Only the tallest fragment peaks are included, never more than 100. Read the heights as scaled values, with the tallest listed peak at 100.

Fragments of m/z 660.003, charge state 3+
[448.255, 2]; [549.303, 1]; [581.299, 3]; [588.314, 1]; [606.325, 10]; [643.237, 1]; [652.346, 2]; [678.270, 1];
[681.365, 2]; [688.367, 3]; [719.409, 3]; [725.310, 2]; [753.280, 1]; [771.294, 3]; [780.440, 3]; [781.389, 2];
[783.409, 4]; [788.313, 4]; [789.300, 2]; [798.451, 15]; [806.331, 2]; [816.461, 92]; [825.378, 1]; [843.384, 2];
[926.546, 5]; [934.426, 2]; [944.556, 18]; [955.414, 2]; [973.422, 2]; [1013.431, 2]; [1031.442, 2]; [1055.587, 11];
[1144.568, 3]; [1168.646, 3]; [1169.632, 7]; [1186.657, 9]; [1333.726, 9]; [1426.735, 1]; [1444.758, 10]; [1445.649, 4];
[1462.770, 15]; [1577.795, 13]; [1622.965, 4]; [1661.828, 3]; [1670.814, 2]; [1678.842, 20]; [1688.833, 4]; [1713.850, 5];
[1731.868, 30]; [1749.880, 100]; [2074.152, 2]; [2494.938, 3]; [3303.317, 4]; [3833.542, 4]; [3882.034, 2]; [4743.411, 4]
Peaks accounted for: 448.255 -> y_4; 549.303 -> y_5 +T; 606.325 -> y_6 +G; 719.409 -> y_7 +I; 816.461 -> y_8 +P; 944.556 -> y_9 +K; 1186.657 -> y_11 +NQ; 1333.726 -> y_12 +F; 1462.770 -> y_13 +E; 1577.795 -> y_14 +D; 1678.842 -> y_15 +T; 1749.880 -> y_16 +A; 588.314 -> y_6-H2O; 798.451 -> y_8-H2O; 926.546 -> y_9-H2O; 1055.587 -> y_10-NH3; 1168.646 -> y_11-H2O; 1169.632 -> y_11-NH3; 1444.758 -> y_13-H2O; 1661.828 -> y_15-NH3; 1731.868 -> y_16-H2O
Best candidate: DIATDEFNQKPIGTGPFK (very strong)
Bond coverage: 12 of 17; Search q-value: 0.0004; Protein match: ABC-type transport system, oligopeptide-family extracellular solute-binding protein (oppA, Q18A51); Position in protein: 178-195; Taxon: Clostridioides difficile; Order not fixed by the main ion series: D1-I2, N8-Q9, G15-K18

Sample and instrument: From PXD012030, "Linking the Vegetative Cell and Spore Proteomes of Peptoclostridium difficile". Species sampled: Clostridioides difficile 630. Conditions of this sample: strain: 630; method: 15N metabolic labelling; ZIC-HILIC fractionation; nanoLC FT-ICR MS/MS. Digestion enzyme: trypsin.